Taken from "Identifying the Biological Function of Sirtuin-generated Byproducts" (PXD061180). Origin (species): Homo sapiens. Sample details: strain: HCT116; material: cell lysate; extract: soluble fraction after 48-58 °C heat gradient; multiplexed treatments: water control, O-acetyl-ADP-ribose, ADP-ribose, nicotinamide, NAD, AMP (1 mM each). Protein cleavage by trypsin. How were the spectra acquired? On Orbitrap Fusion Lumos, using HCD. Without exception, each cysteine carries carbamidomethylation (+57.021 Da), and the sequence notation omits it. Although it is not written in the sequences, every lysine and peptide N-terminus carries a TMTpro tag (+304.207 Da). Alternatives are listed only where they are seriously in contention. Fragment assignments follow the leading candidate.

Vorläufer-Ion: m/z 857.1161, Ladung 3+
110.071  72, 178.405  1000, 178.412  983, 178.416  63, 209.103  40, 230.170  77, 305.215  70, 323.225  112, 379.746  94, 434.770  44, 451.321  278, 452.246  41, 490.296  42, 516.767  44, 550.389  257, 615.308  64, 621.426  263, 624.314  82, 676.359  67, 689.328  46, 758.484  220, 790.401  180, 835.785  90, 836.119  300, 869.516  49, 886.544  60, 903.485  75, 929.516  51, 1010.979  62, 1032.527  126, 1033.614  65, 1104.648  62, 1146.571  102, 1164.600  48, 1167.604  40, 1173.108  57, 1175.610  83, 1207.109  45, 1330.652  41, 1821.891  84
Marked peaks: 451.321 y1, 621.426 y3, 550.389 y2, 758.484 y4, 790.401 b6, 1032.527 b8, 1146.571 b9, 379.746 y4^2, 835.785 p-64^3, 903.485 b7, 110.071 immonium H, 305.215 whole tag, 676.359 b5, 1033.614 y6, 1104.648 y7, 886.544 y5, 869.516 y5-17, 490.296 b3, 1330.652 b11-64
Putative peptide: GGAGENLENTM[Oxidation]AAFQHAVK 99%
Mods: oxidation on M11
Molecular formula: C98[13C]14H179N27[15N]4O35S
Error: +0.5 ppm
Share of listed intensity explained: 40%
Bond coverage: 13 of 18
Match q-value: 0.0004
Organism: Homo sapiens
Measured neutral mass: 2568.326 Da